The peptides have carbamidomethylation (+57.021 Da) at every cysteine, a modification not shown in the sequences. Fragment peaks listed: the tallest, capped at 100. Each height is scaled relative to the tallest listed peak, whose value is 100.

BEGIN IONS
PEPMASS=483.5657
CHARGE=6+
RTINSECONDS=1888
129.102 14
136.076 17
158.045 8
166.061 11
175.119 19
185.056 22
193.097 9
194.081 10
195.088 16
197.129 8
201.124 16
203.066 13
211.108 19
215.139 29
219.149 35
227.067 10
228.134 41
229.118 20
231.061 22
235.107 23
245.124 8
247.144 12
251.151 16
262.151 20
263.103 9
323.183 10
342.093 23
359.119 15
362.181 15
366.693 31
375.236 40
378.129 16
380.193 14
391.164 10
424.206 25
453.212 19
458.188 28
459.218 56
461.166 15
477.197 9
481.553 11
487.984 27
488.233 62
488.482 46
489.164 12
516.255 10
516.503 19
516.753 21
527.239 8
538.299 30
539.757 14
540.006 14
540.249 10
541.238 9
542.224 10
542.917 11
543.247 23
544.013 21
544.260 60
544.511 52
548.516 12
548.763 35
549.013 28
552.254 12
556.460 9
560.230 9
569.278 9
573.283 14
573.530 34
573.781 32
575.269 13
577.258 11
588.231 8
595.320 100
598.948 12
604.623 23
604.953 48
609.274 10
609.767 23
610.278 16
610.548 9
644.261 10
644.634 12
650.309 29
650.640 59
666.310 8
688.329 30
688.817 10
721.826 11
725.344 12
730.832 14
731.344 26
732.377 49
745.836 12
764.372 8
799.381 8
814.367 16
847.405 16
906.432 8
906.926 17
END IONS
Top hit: VQDDFVEIHGKHNERQ(deam)DDHGYISR with an M+1 precursor
How sure: 90%
PTMs: deamidation on Q16
Molecular formula: C123H183N39O43
Explained intensity: 38%
Bonds covered: 17 of 23
Protein match: Alpha-crystallin A chain (CRYAA, P02489)
Protein positions: 89-112
Species: Homo sapiens
Neutral mass: 2895.351 Da (M+1 peak)
What each peak is: 175.12 -> y1, 262.15 -> y2, 375.24 -> y3, 538.30 -> y4, 595.32 -> y5, 732.38 -> y6, 366.69 -> y6^2, 847.41 -> y7, 424.21 -> y7^2, 688.82 -> y11^2, 745.84 -> y12^2, 814.37 -> y13^2, 543.25 -> y13^3, 906.93 -> y15^2, 604.95 -> y15^3, 650.64 -> y16^3, 688.33 -> y17^3, 731.34 -> y18^3, 764.37 -> y19^3, 228.13 -> b2, 458.19 -> b4, 245.12 -> y2-NH3, 211.11 -> b2-NH3, 588.23 -> b5-NH3, 323.18 -> internal HGK, 359.12 -> internal QDD, 362.18 -> internal EIH-H2O, 378.13 -> internal DDF, 380.19 -> internal EIH, 477.20 -> internal DDFV, 136.08 -> imm. Y

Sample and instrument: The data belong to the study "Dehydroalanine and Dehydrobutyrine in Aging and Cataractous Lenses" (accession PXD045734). The origin of the sample is Homo sapiens. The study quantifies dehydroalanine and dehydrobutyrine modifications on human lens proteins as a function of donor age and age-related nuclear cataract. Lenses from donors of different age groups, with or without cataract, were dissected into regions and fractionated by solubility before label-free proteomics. The protease used was trypsin. Instrument = Q Exactive; fragmentation = HCD.